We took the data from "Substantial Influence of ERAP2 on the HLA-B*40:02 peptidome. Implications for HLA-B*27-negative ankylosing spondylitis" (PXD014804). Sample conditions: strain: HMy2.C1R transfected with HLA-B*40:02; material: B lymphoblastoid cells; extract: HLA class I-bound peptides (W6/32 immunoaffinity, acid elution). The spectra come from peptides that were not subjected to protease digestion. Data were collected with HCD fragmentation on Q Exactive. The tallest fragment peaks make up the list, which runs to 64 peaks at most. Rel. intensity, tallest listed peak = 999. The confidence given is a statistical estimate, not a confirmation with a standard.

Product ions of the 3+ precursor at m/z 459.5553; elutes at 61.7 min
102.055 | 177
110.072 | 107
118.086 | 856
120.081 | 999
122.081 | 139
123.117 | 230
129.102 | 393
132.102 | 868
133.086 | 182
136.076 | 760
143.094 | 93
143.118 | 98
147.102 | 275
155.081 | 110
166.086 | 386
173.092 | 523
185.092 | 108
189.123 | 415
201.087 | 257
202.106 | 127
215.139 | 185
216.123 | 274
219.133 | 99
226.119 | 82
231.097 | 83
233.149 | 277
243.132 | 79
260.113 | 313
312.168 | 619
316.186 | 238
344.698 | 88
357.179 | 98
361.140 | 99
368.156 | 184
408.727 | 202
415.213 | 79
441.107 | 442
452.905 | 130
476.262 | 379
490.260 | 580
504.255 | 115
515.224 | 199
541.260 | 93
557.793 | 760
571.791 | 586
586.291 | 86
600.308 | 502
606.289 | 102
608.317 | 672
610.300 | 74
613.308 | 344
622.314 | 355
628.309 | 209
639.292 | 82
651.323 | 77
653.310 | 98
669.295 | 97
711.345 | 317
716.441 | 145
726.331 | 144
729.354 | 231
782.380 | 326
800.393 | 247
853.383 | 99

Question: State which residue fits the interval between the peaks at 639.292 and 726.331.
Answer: Here the gap is 87.039, a match for serine (S) with its residue mass of 87.032.

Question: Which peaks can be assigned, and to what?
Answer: y1 at 166.086, y5 at 639.292, y6 at 726.331, y10++ at 653.310, b2 at 201.087, b4 at 504.255, b5 at 651.323, b7 at 853.383, b10++ at 606.289, a2 at 173.092, a4 at 476.262, immonium E at 102.055, immonium F at 120.081

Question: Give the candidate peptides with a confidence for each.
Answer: AERFFSDKETF (0.99)
Likely interfering peptide: TEHFLTAV, 2+, precursor 459.24. Ions: y1 at 118.086, y2 at 189.123, b2 at 231.097, b3 at 368.156, b4 at 515.224, b5 at 628.309, b6 at 729.354, b7 at 800.393